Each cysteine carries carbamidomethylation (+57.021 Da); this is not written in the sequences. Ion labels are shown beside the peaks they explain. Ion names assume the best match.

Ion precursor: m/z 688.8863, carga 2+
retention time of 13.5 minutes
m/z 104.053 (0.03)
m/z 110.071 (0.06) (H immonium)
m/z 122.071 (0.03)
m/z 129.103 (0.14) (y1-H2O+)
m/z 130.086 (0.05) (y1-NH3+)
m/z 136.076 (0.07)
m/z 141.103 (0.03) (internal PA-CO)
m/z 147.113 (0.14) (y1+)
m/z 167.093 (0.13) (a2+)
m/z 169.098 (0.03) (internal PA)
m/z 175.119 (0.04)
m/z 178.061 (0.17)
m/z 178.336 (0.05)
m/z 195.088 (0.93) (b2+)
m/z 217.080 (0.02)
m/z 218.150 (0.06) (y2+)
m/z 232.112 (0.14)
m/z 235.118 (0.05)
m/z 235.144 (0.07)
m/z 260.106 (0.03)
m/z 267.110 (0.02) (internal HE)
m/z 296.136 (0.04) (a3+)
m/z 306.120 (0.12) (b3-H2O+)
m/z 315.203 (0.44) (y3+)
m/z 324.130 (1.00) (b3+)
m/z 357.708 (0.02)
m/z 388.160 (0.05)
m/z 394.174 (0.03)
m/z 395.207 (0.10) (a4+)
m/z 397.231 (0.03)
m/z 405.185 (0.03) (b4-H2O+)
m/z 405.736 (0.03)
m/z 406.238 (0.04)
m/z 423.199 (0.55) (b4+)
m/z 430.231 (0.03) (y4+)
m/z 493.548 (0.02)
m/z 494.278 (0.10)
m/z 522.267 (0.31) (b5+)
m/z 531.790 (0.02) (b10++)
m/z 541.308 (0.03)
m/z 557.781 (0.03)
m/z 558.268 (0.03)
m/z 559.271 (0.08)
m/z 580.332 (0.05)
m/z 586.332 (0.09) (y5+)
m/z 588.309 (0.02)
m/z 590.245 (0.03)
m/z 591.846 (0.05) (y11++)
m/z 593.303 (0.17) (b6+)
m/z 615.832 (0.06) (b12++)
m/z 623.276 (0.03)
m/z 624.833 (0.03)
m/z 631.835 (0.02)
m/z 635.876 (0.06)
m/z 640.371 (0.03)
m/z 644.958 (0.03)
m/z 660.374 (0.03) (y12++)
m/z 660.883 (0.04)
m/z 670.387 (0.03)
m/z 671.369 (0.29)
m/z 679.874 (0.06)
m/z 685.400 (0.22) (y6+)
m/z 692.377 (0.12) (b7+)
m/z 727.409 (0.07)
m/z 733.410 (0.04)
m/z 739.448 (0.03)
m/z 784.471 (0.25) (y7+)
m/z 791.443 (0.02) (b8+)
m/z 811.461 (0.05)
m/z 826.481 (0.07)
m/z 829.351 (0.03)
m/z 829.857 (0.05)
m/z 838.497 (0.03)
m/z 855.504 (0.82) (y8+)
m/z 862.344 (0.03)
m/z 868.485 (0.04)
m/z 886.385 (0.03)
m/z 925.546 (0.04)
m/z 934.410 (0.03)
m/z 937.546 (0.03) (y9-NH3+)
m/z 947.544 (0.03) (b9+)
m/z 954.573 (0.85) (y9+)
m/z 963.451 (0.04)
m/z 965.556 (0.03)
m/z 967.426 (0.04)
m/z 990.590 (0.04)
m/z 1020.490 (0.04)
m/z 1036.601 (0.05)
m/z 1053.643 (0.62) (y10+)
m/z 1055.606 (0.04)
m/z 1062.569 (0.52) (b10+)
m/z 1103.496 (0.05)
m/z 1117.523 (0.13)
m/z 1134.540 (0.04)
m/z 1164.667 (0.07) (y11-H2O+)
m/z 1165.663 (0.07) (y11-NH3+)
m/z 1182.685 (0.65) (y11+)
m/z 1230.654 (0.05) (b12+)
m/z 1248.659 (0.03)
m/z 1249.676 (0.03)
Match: GHEVVAVVRDPAK - secure, 99%
Modified residues: none
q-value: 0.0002
Protein's organism: Vibrio cholerae
Neutral mass: 1375.758 Da

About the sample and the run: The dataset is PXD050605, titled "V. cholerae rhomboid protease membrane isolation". The sample material stems from Vibrio cholerae O1 biovar El Tor str. N16961. Experimental condition: strain: N16961; material: membrane fraction; fraction: gel band 10. Protein cleavage by trypsin. Instrument used: Orbitrap Fusion Lumos.